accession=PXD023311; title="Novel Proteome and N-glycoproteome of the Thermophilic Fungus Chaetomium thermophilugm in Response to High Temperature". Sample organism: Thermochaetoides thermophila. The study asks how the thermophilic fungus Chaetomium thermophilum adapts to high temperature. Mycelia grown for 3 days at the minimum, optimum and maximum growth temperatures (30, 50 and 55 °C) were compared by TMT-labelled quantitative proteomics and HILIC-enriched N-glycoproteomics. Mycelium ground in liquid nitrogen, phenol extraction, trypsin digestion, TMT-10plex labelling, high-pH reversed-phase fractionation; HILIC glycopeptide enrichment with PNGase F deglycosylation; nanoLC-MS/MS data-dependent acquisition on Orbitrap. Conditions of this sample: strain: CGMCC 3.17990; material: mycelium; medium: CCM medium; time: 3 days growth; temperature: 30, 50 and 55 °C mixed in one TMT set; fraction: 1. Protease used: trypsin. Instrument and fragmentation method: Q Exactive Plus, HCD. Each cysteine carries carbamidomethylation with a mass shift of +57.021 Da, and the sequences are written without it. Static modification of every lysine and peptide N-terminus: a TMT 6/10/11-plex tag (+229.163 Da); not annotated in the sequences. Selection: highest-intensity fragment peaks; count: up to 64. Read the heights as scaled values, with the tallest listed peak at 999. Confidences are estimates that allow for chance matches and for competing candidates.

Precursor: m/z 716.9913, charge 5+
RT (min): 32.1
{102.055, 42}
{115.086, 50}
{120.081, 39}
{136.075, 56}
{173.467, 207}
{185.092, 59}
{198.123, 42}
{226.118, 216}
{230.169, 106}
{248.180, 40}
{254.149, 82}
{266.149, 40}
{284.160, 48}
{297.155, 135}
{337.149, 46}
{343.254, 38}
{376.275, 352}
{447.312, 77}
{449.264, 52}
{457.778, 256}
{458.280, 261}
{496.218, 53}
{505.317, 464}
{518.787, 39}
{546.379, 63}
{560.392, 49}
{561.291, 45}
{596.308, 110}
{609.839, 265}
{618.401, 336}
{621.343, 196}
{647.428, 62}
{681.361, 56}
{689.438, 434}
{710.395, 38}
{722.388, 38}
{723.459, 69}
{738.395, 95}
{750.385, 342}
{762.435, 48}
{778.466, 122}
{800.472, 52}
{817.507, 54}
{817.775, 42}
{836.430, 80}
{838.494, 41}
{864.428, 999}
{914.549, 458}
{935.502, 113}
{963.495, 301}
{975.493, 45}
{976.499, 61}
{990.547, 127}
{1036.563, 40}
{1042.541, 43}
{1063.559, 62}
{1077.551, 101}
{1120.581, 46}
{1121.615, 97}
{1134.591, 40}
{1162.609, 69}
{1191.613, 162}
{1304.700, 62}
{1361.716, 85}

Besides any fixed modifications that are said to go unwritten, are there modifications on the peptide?
None to report.

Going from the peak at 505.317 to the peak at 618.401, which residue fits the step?
Gap: 113.084 | Match: leucine or isoleucine (L/I) | Residue mass: 113.084

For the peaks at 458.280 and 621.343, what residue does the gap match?
The match is tyrosine (Y): gap 163.063, residue mass 163.063.

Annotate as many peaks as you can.
376.275 is y1 +K, 505.317 is y2 +E, 618.401 is y3 +I, 689.438 is y4 +A, 914.549 is y6 +PQ, 457.778 is y6(2+), 343.254 is b1 +L, 458.280 is b2 +D, 621.343 is b3 +Y, 750.385 is b4 +E, 864.428 is b5 +N, 963.495 is b6 +V, 1077.551 is b18(2+), 1162.609 is b20(2+) +IG, 800.472 is y5-NH3, 449.264 is y6-NH3(2+), 1036.563 is y18-NH3(2+), 1042.541 is b7-H2O, 722.388 is a4, 836.430 is a5, 935.502 is a6, 185.092 is PS internal, 198.123 is PQ-CO internal, 226.118 is PQ internal, 266.149 is VPS-H2O internal, 284.160 is VPS internal, 297.155 is PQA internal, 102.055 is immonium E, 120.081 is immonium F, 136.075 is immonium Y, 230.169 is tag ion

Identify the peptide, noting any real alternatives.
{"LDYENVPSVVFAHPEVGAIGLTEPQAIEK": 0.99}

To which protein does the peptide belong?
Glutathione reductase (CTHT_0001910, G0RZ70, Chaetomium thermophilum), residues 351 to 379.

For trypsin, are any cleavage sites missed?
None present.

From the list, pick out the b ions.
b1, b2, b3, b4, b5, b6, b18 and b20.